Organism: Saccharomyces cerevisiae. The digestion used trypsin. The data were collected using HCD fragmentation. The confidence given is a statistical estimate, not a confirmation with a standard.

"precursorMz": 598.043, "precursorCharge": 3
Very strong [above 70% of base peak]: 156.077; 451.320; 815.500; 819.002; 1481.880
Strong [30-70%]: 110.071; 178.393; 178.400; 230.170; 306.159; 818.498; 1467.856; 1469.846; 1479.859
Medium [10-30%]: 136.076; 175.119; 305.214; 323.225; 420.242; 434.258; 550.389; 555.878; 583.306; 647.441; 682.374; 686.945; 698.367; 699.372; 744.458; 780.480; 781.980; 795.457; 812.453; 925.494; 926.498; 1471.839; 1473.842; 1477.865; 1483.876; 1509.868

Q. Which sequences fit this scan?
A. (+304.21)-DYVLNK(+304.21)K(+304.21) - near certain

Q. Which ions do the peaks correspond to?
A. 136.076 imm. Y | 305.214 tag ion | 420.242 b1 | 451.320 y1 | 555.878 y4++ | 583.306 b2 | 682.374 b3 | 686.945 y6++ | 795.457 b4